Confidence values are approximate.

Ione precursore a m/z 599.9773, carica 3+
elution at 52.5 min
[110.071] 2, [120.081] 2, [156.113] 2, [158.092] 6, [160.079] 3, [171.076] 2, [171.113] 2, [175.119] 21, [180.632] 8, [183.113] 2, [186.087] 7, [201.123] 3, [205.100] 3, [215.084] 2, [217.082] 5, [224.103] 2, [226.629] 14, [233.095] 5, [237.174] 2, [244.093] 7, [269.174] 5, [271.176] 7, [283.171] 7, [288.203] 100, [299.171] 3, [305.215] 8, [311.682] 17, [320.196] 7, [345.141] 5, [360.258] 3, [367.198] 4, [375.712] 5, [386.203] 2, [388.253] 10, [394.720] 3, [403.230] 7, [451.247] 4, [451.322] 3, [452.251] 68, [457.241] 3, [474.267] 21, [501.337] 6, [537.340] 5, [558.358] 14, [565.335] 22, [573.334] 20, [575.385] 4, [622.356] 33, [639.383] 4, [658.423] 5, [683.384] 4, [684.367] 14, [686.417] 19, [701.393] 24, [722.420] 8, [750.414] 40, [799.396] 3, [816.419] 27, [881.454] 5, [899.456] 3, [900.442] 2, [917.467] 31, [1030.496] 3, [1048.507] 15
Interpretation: [TMTpro]-M[Oxidation]LGQMTDQVADLR
Match probability: 0.99
Not ruled out: none
Modified residues: a TMTpro tag on the N-terminus and oxidation on M1 | Chemical formula: C68[13C]7H129N19[15N]2O25S2 | Monoisotopic mass: 1796.9085 Da | Bonds covered: 12 of 12 | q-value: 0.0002 | Organism: Homo sapiens | Precursor neutral mass: 1796.910 Da | Residues the ladder does not order: none
Identified fragments:
158.092 y1-NH3
171.113 LG internal
175.119 y1
186.087 GQ internal
205.100 MT-CO internal
215.084 MT-H2O internal
217.082 TD internal
233.095 MT internal
244.093 DQ internal
271.176 y2-NH3
288.203 y2
299.171 LGQ internal
305.215 intact tag
345.141 TDQ internal
386.203 y3-NH3
403.230 y3
452.251 b1
457.241 y4-NH3
474.267 y4
501.337 b2-CH4SO
537.340 a2
558.358 b3-CH4SO
565.335 b2
573.334 y5
622.356 b3
683.384 y6-H2O
684.367 y6-NH3
686.417 b4-CH4SO
701.393 y6
722.420 a4
750.414 b4
799.396 y7-NH3
816.419 y7
881.454 b5
899.456 y8-H2O
900.442 y8-NH3
917.467 y8
1030.496 y9-H2O
1048.507 y9

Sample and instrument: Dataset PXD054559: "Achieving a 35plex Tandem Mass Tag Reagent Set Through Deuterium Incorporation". The sample is from Homo sapiens. Recorded for this sample: material: cells. Digestion protease: trypsin. Dissociation method: HCD.